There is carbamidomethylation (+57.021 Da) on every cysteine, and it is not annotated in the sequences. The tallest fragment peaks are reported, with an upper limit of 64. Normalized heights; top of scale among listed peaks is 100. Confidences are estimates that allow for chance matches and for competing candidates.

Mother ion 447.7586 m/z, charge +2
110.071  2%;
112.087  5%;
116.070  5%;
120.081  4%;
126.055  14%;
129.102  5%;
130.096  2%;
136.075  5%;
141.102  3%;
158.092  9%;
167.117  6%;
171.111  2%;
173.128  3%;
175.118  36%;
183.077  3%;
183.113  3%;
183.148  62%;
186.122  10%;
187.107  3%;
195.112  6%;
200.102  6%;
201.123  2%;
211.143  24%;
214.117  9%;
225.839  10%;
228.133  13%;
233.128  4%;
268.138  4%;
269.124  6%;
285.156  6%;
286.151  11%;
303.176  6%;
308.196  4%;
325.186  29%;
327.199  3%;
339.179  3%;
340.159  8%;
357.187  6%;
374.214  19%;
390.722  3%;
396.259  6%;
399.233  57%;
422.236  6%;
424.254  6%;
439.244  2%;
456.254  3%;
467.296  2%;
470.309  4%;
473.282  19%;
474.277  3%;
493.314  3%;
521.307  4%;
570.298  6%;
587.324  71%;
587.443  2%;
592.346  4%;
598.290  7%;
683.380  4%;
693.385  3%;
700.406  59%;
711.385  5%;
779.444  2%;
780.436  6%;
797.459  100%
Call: PPLNVAQR (prob. 99%)
Modifications: none
Elemental formula: C39H67N13O11
Precursor mass error: -6.3 ppm
Explained intensity: 84%
Bond coverage: 7 of 7
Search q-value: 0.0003
Source protein: SAGA-associated factor 29 (SGF29, Q96ES7)
Cleavage: one end was not made by the enzyme
Interpreted peaks:
- imm(R-NH3), 112.087
- y1-NH3+, 158.092
- a2+, 167.117
- internal-VA, 171.111
- y1+, 175.118
- internal-PL-CO, 183.148
- internal-NV-CO, 186.122
- b2+, 195.112
- internal-AQ, 200.102
- internal-PL, 211.143
- internal-NV, 214.117
- internal-LN, 228.133
- internal-NVA, 285.156
- y2-NH3+, 286.151
- y2+, 303.176
- b3+, 308.196
- internal-PLN, 325.186
- internal-LNV, 327.199
- y3-NH3+, 357.187
- y3+, 374.214
- y7-NH3++, 390.722
- y7++, 399.233
- b4+, 422.236
- internal-PLNV, 424.254
- precursor-NH3++, 439.244
- y4-NH3+, 456.254
- y4+, 473.282
- a5+, 493.314
- b5+, 521.307
- y5-NH3+, 570.298
- y5+, 587.324
- b6+, 592.346
- y6-NH3+, 683.380
- y6+, 700.406
- y7-NH3+, 780.436
- y7+, 797.459

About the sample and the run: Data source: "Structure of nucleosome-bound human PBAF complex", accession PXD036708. In terms of species, the sample is from Homo sapiens. Sample details: strain: Expi293F; material: purified recombinant PBAF complex bound to acetylated nucleosome; treatment: DSS cross-linking with ADP-BeF3. Proteins were cut into peptides with trypsin. The spectra come from Q Exactive, and fragmentation was by HCD.